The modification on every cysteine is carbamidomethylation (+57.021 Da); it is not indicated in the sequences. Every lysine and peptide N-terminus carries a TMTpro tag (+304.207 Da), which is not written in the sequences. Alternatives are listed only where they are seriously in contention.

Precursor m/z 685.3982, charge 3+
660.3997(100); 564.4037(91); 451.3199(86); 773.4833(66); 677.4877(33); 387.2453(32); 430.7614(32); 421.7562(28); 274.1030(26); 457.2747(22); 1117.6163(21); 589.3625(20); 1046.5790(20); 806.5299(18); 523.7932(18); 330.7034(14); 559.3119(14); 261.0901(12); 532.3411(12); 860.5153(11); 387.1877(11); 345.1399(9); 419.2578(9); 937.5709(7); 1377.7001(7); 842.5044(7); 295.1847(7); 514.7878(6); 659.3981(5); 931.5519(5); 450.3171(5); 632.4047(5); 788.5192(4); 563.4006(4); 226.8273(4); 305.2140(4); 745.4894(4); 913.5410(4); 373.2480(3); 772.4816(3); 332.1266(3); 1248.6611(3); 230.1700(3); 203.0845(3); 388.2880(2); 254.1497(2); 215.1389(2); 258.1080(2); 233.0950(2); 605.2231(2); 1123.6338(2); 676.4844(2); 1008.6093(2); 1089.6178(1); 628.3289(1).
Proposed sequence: NIGAISADAMEILK
Conf.: 0.99
Modified residues: only the fixed ones; Elemental formula: C78[13C]14H158N18[15N]4O27S; Calculated mass: 2053.1739 Da; Share of listed intensity explained: 74%; Bond coverage: 13 of 13; Protein: Regulator protein pilR (pilR, Q6MMW0); Species: Bdellovibrio bacteriovorus; Residues whose order the peaks leave open: none
Interpreted peaks:
660.3997(100) b4+; 564.4037(91) y2+; 451.3199(86) y1+; 773.4833(66) b5+; 677.4877(33) y3+; 387.2453(32) unknown; 430.7614(32) unknown; 421.7562(28) unknown; 274.1030(26) internal-SAD; 457.2747(22) unknown; 1117.6163(21) b9+; 589.3625(20) b3+; 1046.5790(20) b8+; 806.5299(18) y4+; 523.7932(18) unknown; 330.7034(14) unknown; 559.3119(14) unknown; 261.0901(12) internal-ME; 532.3411(12) b2+; 860.5153(11) b6+; 387.1877(11) internal-ISAD; 345.1399(9) internal-SADA; 419.2578(9) b1+; 937.5709(7) y5+; 1377.7001(7) b11+; 842.5044(7) b6-H2O+; 295.1847(7) unknown; 514.7878(6) unknown; 659.3981(5) unknown; 931.5519(5) b7+; 450.3171(5) unknown; 632.4047(5) a4+; 788.5192(4) y4-H2O+; 563.4006(4) unknown; 226.8273(4) unknown; 305.2140(4) tag ion; 745.4894(4) a5+; 913.5410(4) b7-H2O+; 373.2480(3) unknown; 772.4816(3) unknown; 332.1266(3) internal-AME; 1248.6611(3) b10+; 230.1700(3) unknown; 203.0845(3) internal-AM; 388.2880(2) unknown; 254.1497(2) unknown; 215.1389(2) unknown; 258.1080(2) internal-ADA; 233.0950(2) internal-ME-CO; 605.2231(2) unknown; 1123.6338(2) y7+; 676.4844(2) unknown; 1008.6093(2) y6+; 1089.6178(1) a9+; 628.3289(1) unknown.

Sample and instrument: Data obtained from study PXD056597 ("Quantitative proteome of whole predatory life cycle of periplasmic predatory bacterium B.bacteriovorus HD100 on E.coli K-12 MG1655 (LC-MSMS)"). Material from Bdellovibrio bacteriovorus HD100 was analysed. For digestion, trypsin was used. Recorded on Orbitrap Fusion Lumos.